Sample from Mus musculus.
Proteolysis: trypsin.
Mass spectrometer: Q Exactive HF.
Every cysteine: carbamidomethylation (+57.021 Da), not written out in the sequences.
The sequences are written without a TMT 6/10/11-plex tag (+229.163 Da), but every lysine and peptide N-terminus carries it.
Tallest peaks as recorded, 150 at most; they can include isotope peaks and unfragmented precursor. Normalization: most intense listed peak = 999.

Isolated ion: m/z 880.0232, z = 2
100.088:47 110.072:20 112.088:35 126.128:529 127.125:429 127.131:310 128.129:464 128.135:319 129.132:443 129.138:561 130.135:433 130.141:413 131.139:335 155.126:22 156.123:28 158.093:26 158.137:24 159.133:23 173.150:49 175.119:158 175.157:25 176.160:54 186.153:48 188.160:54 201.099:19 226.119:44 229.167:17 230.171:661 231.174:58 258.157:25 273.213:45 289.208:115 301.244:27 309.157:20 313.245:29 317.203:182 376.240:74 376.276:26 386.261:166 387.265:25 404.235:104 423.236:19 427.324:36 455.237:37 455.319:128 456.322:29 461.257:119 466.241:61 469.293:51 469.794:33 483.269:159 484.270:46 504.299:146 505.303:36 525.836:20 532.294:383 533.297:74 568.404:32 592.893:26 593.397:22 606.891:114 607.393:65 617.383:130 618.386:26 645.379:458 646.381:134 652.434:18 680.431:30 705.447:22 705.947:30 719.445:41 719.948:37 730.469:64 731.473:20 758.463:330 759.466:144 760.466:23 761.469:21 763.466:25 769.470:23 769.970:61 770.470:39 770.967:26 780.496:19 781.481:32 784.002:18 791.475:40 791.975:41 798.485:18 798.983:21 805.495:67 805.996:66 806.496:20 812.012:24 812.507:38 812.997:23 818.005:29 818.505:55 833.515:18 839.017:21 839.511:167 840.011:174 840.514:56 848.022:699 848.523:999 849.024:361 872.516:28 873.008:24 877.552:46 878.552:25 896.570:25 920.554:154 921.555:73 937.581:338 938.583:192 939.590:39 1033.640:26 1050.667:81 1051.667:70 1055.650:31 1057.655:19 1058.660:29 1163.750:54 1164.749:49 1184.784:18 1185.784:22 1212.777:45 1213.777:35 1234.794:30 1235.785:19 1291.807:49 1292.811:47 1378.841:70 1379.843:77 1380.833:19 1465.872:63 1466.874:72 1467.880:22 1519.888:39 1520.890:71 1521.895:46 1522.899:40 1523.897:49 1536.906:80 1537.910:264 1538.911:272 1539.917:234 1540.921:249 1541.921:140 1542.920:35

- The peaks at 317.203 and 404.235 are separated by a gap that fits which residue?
  The gap is 87.032, which matches serine (S), residue mass 87.032.

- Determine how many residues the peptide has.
  It has 12 residues.

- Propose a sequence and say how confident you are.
  SSGALLPKPQM[Oxidation]R
Chance of being right: 99%

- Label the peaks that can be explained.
  112.088 imm(R-NH3); 126.128 reporter; 127.125 reporter; 127.131 reporter; 128.129 reporter; 128.135 reporter; 129.132 reporter; 129.138 reporter; 130.135 reporter; 130.141 reporter; 131.139 reporter; 158.093 y1-NH3; 175.119 y1; 230.171 whole tag; 231.174 whole tag M+1; 258.157 y2-CH4SO; 289.208 a1; 317.203 b1; 376.240 a2; 404.235 b2; 461.257 b3; 483.269 y4-CH4SO; 484.270 y4-CH4SO M+1; 504.299 a4; 505.303 a4 M+1; 532.294 b4; 533.297 b4 M+1; 568.404 internal LPK; 606.891 b8²⁺; 607.393 b8²⁺ M+1; 617.383 a5; 618.386 a5 M+1; 645.379 b5; 646.381 b5 M+1; 680.431 internal PKPQ; 719.445 b10²⁺; 719.948 b10²⁺ M+1; 730.469 a6; 731.473 a6 M+1; 758.463 b6; 759.466 b6 M+1; 760.466 b6 M+2; 761.469 b6 M+3; 848.022 parent-CH4SO²⁺; 848.523 parent-CH4SO²⁺ M+1; 849.024 parent-CH4SO²⁺ M+2; 937.581 y6-CH4SO; 938.583 y6-CH4SO M+1; 939.590 y6-CH4SO M+2; 1050.667 y7-CH4SO; 1051.667 y7-CH4SO M+1; 1163.750 y8-CH4SO; 1164.749 y8-CH4SO M+1; 1184.784 a8; 1185.784 a8 M+1; 1212.777 b8; 1213.777 b8 M+1; 1234.794 y9-CH4SO; 1291.807 b9-H2O; 1292.811 b9-H2O M+1; 1378.841 y11-CH4SO; 1379.843 y11-CH4SO M+1

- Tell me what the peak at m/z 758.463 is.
  What appears at m/z 758.463 is b6, namely the first 6 residues (SSGALL), charge 1+.

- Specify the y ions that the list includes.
  y1.

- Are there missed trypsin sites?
  None present.

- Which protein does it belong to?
  Cytochrome c oxidase subunit 6C (Cox6c, Q9CPQ1), residues 2 to 13.